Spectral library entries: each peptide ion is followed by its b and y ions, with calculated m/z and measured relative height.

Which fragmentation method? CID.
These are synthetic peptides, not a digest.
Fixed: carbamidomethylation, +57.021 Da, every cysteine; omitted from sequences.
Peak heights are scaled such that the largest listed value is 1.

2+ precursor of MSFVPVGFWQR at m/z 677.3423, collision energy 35
219.080 : 0.03 "b2"
303.178 : 0.02 "y2"
347.177 : 0.02 "y5^2"
366.148 : 0.14 "b3"
445.238 : 0.04 "y7^2"
465.217 : 0.25 "b4"
489.257 : 0.05 "y3"
494.772 : 0.04 "y8^2"
562.269 : 0.04 "b5"
611.822 : 0.05 "y10^2"
636.325 : 0.09 "y4"
661.338 : 0.13 "b6"
693.347 : 0.06 "y5"
718.359 : 0.04 "b7"
792.415 : 0.02 "y6"
865.428 : 0.05 "b8"
889.468 : 1.00 "y7"
988.536 : 0.06 "y8"
1051.507 : 0.02 "b9"
1135.605 : 0.02 "y9"
1179.566 : 0.04 "b10"

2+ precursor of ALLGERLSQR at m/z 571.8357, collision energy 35
175.119 : 0.37 "y1"
185.128 : 0.32 "b2"
298.213 : 0.07 "b3"
303.178 : 0.15 "y2"
330.201 : 0.94 "y5^2"
355.234 : 0.05 "b4"
377.235 : 0.02 "b7^2"
390.210 : 0.45 "y3"
394.722 : 0.07 "y6^2"
423.233 : 0.21 "y7^2"
479.775 : 0.50 "y8^2"
484.277 : 0.10 "b5"
484.780 : 0.10 "b9^2"
503.294 : 0.71 "y4"
536.317 : 0.21 "y9^2"
640.378 : 0.37 "b6"
659.395 : 0.13 "y5"
753.462 : 0.23 "b7"
788.437 : 0.02 "y6"
840.494 : 0.27 "b8"
845.459 : 0.11 "y7"
958.543 : 0.06 "y8"
968.552 : 1.00 "b9"
1071.627 : 0.01 "y9"

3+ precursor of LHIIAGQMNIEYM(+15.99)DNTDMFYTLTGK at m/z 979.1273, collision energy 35
305.182 : 0.28 "y3"
364.234 : 0.18 "b3"
415.226 : 0.03 "y7^2"
418.266 : 0.23 "y4"
432.742 : 0.03 "b8^2"
477.318 : 0.21 "b4"
480.747 : 0.03 "y8^2"
489.763 : 0.08 "b9^2"
519.314 : 0.60 "y5"
538.260 : 0.02 "y9^2"
546.305 : 0.19 "b10^2"
548.355 : 0.24 "b5"
588.784 : 0.01 "y10^2"
605.377 : 0.06 "b6"
610.826 : 0.10 "b11^2"
645.805 : 0.04 "y11^2"
682.377 : 0.81 "y6"
692.358 : 0.22 "b12^2"
703.319 : 0.09 "y12^2"
733.436 : 0.30 "b7"
765.876 : 0.38 "b13^2"
776.837 : 0.28 "y13^2"
823.389 : 0.34 "b14^2"
829.445 : 0.52 "y7"
858.368 : 1.00 "y14^2"
864.476 : 0.21 "b8"
880.411 : 0.63 "b15^2"
922.890 : 0.40 "y15^2"
930.935 : 0.51 "b16^2"
960.486 : 0.40 "y8"
979.432 : 0.02 "y16^2"
1036.453 : 0.19 "y17^2"
1053.968 : 0.28 "b18^2"
1075.513 : 0.52 "y9"
1091.603 : 0.63 "b10"
1127.502 : 0.56 "b19^2"
1166.003 : 0.01 "y19^2"
1176.561 : 0.51 "y10"
1194.513 : 0.12 "y20^2"
1209.034 : 0.43 "b20^2"
1220.646 : 0.66 "b11"
1230.032 : 0.29 "y21^2"
1259.558 : 0.38 "b21^2"
1286.574 : 0.11 "y22^2"
1290.604 : 0.27 "y11"
1316.100 : 0.19 "b22^2"
1366.624 : 0.39 "b23^2"
1383.709 : 0.23 "b12"
1395.135 : 0.05 "b24^2"
1405.630 : 0.26 "y12"
1411.645 : 0.03 "y24^2"
1530.744 : 0.08 "b13"
1552.666 : 0.13 "y13"
1715.729 : 0.08 "y14"
1844.772 : 0.10 "y15"

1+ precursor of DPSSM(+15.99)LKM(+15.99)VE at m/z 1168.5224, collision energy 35
387.151 : 0.01 "b4"
394.164 : 0.01 "y3"
522.259 : 0.02 "y4"
534.186 : 0.01 "b5"
635.343 : 0.03 "y5"
647.271 : 0.08 "b6"
775.365 : 0.08 "b7"
782.379 : 0.01 "y6"
869.411 : 0.05 "y7"
922.401 : 0.05 "b8"
956.443 : 0.09 "y8"
1021.469 : 0.29 "b9"
1053.495 : 1.00 "y9"

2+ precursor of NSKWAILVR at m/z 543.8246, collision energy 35
175.119 : 0.03 "y1"
202.082 : 0.02 "b2"
274.187 : 0.04 "y2"
286.200 : 0.01 "y5^2"
294.150 : 0.01 "b5^2"
330.177 : 0.05 "b3"
350.692 : 0.01 "b6^2"
379.240 : 0.01 "y6^2"
387.271 : 0.11 "y3"
407.235 : 0.01 "b7^2"
443.287 : 0.35 "y7^2"
486.803 : 0.14 "y8^2"
500.355 : 0.16 "y4"
516.257 : 0.17 "b4"
571.393 : 0.49 "y5"
587.294 : 0.04 "b5"
700.378 : 0.04 "b6"
757.472 : 1.00 "y6"
813.462 : 0.02 "b7"
885.567 : 0.08 "y7"
912.530 : 0.04 "b8"
972.599 : 0.01 "y8"

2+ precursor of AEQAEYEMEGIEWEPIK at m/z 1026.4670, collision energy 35
329.146 : 0.03 "b3"
357.250 : 0.26 "y3"
400.183 : 0.05 "b4"
486.263 : 0.25 "y8^2"
486.292 : 0.25 "y4"
529.225 : 0.10 "b5"
550.785 : 0.01 "y9^2"
616.305 : 0.01 "y10^2"
672.372 : 0.36 "y5"
680.826 : 0.01 "y11^2"
692.289 : 0.13 "b6"
762.358 : 0.02 "y12^2"
801.414 : 1.00 "y6"
821.331 : 0.20 "b7"
826.879 : 0.04 "y13^2"
862.398 : 0.09 "y14^2"
914.498 : 0.14 "y7"
926.427 : 0.18 "y15^2"
952.372 : 0.25 "b8"
971.520 : 0.99 "y8"
1081.414 : 0.45 "b9"
1100.562 : 0.45 "y9"
1138.436 : 0.17 "b10"
1231.603 : 0.55 "y10"
1251.520 : 0.64 "b11"
1360.645 : 0.48 "y11"
1380.562 : 0.32 "b12"
1523.709 : 0.48 "y12"
1566.642 : 0.48 "b13"
1652.751 : 0.14 "y13"
1695.684 : 0.62 "b14"
1723.788 : 0.09 "y14"
1792.737 : 0.01 "b15"
1851.847 : 0.01 "y15"
1905.821 : 0.12 "b16"

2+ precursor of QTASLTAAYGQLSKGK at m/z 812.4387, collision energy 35
230.114 : 0.02 "b2"
301.151 : 0.02 "b3"
332.229 : 0.01 "y3"
388.183 : 0.06 "b4"
419.261 : 0.12 "y4"
476.267 : 0.09 "y9^2"
501.267 : 0.03 "b5"
511.785 : 0.03 "y10^2"
532.345 : 0.13 "y5"
562.309 : 0.08 "y11^2"
602.314 : 0.07 "b6"
618.851 : 0.06 "y12^2"
660.404 : 0.07 "y6"
662.367 : 1.00 "y13^2"
673.352 : 0.06 "b7"
697.886 : 0.29 "y14^2"
717.425 : 0.49 "y7"
739.386 : 0.17 "b15^2"
744.389 : 0.12 "b8"
748.409 : 0.40 "y15^2"
880.489 : 0.42 "y8"
907.452 : 0.04 "b9"
951.526 : 0.43 "y9"
964.473 : 0.05 "b10"
1022.563 : 0.46 "y10"
1092.532 : 0.03 "b11"
1123.611 : 0.61 "y11"
1205.616 : 0.07 "b12"
1236.695 : 0.14 "y12"
1292.648 : 0.08 "b13"
1323.727 : 0.13 "y13"
1394.764 : 0.07 "y14"
1420.743 : 0.04 "b14"
1477.765 : 0.02 "b15"
1495.812 : 0.03 "y15"

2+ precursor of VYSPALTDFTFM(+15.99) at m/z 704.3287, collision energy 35
263.139 : 0.02 "b2"
313.122 : 0.09 "y2"
350.171 : 0.03 "b3"
414.169 : 0.03 "y3"
447.224 : 0.01 "b4"
518.261 : 0.03 "b5"
561.238 : 0.05 "y4"
631.345 : 0.30 "b6"
676.265 : 1.00 "y5"
732.393 : 0.58 "b7"
777.312 : 0.36 "y6"
847.420 : 0.03 "b8"
890.396 : 0.04 "y7"
961.434 : 0.01 "y8"
994.488 : 0.02 "b9"
1058.486 : 0.05 "y9"
1095.536 : 0.07 "b10"
1145.518 : 0.01 "y10"
1242.604 : 0.12 "b11"

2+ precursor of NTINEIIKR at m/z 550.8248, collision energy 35
175.119 : 0.10 "y1"
216.098 : 0.15 "b2"
265.195 : 0.01 "y4^2"
303.214 : 0.10 "y2"
329.182 : 0.09 "b3"
386.737 : 0.08 "y6^2"
416.298 : 0.20 "y3"
443.225 : 0.58 "b4"
443.279 : 0.58 "y7^2"
493.803 : 0.36 "y8^2"
529.382 : 0.29 "y4"
572.267 : 0.06 "b5"
658.425 : 0.23 "y5"
685.352 : 0.03 "b6"
772.468 : 1.00 "y6"
798.436 : 0.02 "b7"
885.552 : 0.38 "y7"
926.531 : 0.02 "b8"
986.599 : 0.01 "y8"

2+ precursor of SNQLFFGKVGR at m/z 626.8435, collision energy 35
175.119 : 0.01 "y1"
202.082 : 0.05 "b2"
232.140 : 0.10 "y2"
330.141 : 0.17 "b3"
331.209 : 0.18 "y3"
332.200 : 0.03 "y6^2"
405.735 : 0.02 "y7^2"
443.225 : 0.17 "b4"
459.304 : 0.08 "y4"
462.277 : 0.05 "y8^2"
511.277 : 0.01 "b9^2"
516.325 : 0.43 "y5"
526.306 : 0.18 "y9^2"
583.327 : 0.10 "y10^2"
590.293 : 0.13 "b5"
663.394 : 0.67 "y6"
737.362 : 0.06 "b6"
794.383 : 0.03 "b7"
810.462 : 1.00 "y7"
922.478 : 0.02 "b8"
923.546 : 0.45 "y8"
1021.547 : 0.11 "b9"
1051.605 : 0.08 "y9"
1078.568 : 0.03 "b10"
1165.648 : 0.01 "y10"